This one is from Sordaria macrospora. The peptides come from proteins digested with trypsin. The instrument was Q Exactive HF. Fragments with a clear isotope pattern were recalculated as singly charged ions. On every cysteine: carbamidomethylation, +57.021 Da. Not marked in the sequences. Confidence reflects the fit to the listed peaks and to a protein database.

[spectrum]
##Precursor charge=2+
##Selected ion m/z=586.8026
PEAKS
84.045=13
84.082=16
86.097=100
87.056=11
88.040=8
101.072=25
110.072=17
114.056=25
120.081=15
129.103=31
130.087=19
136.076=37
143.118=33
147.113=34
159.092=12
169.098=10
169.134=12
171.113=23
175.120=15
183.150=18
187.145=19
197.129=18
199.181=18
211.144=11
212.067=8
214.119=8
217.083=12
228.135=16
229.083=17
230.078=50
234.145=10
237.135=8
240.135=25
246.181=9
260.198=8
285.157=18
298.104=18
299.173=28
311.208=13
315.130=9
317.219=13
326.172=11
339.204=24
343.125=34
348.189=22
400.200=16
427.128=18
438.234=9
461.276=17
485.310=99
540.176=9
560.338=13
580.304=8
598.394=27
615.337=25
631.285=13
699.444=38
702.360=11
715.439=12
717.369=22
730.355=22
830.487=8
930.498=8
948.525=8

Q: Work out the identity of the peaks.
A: 84.082 = imm. K-NH3; 86.097 = imm. L/I; 87.056 = imm. N; 88.040 = imm. D; 114.056 = b(1); 129.103 = y(1)-H2O; 130.087 = y(1)-NH3; 147.113 = y(1); 229.083 = b(2); 240.135 = int PAA; 246.181 = y(2); 315.130 = a(3); 317.219 = y(3); 339.204 = int PAAV; 343.125 = b(3); 485.310 = y(5); 598.394 = y(6); 699.444 = y(7); 830.487 = y(8)

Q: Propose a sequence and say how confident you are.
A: [Acetyl]-ADNMTIPAAVK
Posterior probability: 99%